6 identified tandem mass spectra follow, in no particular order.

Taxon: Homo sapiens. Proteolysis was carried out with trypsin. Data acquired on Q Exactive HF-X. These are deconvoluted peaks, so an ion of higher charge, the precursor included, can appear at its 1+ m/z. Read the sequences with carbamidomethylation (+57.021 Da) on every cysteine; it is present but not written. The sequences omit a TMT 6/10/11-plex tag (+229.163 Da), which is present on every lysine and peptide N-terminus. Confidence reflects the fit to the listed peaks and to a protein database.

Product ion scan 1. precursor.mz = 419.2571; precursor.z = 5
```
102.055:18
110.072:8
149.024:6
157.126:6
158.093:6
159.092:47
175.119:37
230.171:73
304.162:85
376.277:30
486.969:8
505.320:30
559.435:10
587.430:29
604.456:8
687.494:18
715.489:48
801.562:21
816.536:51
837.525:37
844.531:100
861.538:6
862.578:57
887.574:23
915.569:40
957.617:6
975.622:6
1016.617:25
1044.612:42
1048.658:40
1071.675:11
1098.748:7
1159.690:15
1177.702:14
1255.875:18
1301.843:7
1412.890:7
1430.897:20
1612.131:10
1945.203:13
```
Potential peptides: {"KQEAEWKEK": 0.99}
Chemical formula: C84[13C]16H162N18[15N]4O25
Mass error: -0.4 ppm
Species: Homo sapiens
Order not fixed by the main ion series: none
Peaks accounted for: 844.531 -> b3, 230.171 -> cleaved tag, 862.578 -> y3, 816.536 -> a3, 715.489 -> b2, 159.092 -> immonium W, 1044.612 -> b5, 915.569 -> b4, 1048.658 -> y4, 376.277 -> y1, 505.320 -> y2, 587.430 -> b1, 1016.617 -> a5, 887.574 -> a4, 687.494 -> a2, 102.055 -> immonium E, 1159.690 -> y5-H2O, 1177.702 -> y5, 559.435 -> a1

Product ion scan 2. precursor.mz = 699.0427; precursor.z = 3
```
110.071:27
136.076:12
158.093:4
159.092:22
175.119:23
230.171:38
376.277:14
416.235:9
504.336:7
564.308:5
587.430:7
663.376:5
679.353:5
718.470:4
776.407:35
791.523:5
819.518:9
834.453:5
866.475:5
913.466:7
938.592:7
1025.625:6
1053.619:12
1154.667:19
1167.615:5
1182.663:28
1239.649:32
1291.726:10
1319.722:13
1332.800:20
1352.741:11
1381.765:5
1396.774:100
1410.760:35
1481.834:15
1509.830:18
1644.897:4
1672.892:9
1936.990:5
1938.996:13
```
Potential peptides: {"KMTFSEHPYNNLR": 0.99}
Chemical formula: C88[13C]8H149N23[15N]2O25S
Mass error: -1.1 ppm
Order not fixed by the main ion series: F4-S5, Y9-L12
Peaks accounted for: 230.171 -> cleaved tag, 776.407 -> y6, 1182.663 -> b6, 110.071 -> immonium H, 175.119 -> y1, 1154.667 -> a6, 1319.722 -> b7, 136.076 -> immonium Y, 1053.619 -> b5, 1291.726 -> a7, 819.518 -> b3, 587.430 -> b1, 913.466 -> y7, 1025.625 -> a5, 791.523 -> a3, 679.353 -> y5, 158.093 -> y1-NH3, 718.470 -> b2

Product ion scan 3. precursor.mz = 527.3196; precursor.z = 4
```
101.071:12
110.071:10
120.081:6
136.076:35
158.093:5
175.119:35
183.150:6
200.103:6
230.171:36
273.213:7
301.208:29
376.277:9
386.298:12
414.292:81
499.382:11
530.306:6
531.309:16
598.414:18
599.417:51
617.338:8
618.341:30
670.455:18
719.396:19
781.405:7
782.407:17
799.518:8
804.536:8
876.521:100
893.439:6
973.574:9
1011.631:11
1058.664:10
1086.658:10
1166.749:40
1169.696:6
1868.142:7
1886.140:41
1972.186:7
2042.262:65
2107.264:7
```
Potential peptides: {"SKSDPIM[Oxidation]LLKDR": 0.90}
Chemical formula: C84[13C]12H167N20[15N]3O26S
Mass error: +0.3 ppm
Species: Homo sapiens
Order not fixed by the main ion series: S1-D4, M7-D11
Peaks accounted for: 876.521 -> b4, 1166.749 -> y8-CH4SO, 230.171 -> cleaved tag, 175.119 -> y1, 1086.658 -> b6, 1058.664 -> a6, 973.574 -> b5, 1868.142 -> b11-CH4SO, 1169.696 -> b7-CH4SO, 158.093 -> y1-NH3

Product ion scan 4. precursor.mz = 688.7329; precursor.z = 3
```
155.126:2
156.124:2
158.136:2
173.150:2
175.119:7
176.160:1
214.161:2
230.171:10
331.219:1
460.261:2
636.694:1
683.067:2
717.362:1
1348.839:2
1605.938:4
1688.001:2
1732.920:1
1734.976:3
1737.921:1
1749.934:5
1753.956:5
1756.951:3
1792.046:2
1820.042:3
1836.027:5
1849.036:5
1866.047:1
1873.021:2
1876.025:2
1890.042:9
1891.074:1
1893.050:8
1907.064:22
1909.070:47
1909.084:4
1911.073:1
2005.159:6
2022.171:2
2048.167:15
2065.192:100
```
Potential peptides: {"TEGAEKKQQMAR": 0.90}
Chemical formula: C79[13C]12H157N22[15N]3O26S
Mass error: +0.1 ppm
Species: Homo sapiens
Order not fixed by the main ion series: G3-E5, K6-Q9, M10-A11
Peaks accounted for: 230.171 -> cleaved tag, 175.119 -> y1, 460.261 -> b2, 1688.001 -> b9, 717.362 -> b5, 331.219 -> b1

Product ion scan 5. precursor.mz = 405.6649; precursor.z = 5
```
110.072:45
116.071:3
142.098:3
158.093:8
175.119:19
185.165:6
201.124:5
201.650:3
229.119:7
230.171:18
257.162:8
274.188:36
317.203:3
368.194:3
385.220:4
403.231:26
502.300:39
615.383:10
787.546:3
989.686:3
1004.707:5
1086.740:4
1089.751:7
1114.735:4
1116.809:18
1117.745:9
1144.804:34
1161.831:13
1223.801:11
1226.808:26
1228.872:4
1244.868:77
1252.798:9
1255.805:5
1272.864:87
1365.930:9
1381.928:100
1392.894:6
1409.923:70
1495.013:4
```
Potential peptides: {"SIKKQHLVEVR": 0.99}
Chemical formula: C83[13C]12H165N22[15N]3O22
Mass error: +0.3 ppm
Species: Homo sapiens
Order not fixed by the main ion series: I2-K3
Peaks accounted for: 1381.928 -> a6, 1272.864 -> b5, 1244.868 -> a5, 1409.923 -> b6, 110.072 -> immonium H, 502.300 -> y4, 274.188 -> y2, 1144.804 -> b4, 403.231 -> y3, 175.119 -> y1, 230.171 -> cleaved tag, 1116.809 -> a4, 615.383 -> y5, 158.093 -> y1-NH3, 257.162 -> y2-NH3, 229.119 -> internal-VE, 1392.894 -> b6-NH3, 201.124 -> internal-VE-CO, 385.220 -> y3-H2O, 787.546 -> b3, 317.203 -> b1

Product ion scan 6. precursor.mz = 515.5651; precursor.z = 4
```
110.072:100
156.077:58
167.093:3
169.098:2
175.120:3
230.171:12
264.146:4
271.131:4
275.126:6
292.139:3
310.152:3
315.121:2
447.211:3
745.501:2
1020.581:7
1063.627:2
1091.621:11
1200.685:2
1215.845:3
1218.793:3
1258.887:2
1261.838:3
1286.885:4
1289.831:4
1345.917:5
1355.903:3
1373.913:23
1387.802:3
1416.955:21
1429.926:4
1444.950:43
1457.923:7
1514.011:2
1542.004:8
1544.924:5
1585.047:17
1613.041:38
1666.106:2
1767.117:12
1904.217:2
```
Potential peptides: {"SKALKASAPAPGHH": 0.99}
Chemical formula: C84[13C]12H158N23[15N]3O23
Mass error: +0.3 ppm
Species: Homo sapiens
Order not fixed by the main ion series: S1-A3, L4-K5, P11-G12
Peaks accounted for: 110.072 -> immonium H, 156.077 -> y1, 1444.950 -> b8, 1613.041 -> b10, 1373.913 -> b7, 1416.955 -> a8, 1585.047 -> a10, 230.171 -> cleaved tag, 1767.117 -> b12, 1542.004 -> b9, 275.126 -> y2-H2O, 1345.917 -> a7, 1286.885 -> b6, 447.211 -> y4, 1215.845 -> b5, 1355.903 -> b7-H2O, 169.098 -> internal-AP, 1258.887 -> a6, 745.501 -> b3, 1514.011 -> a9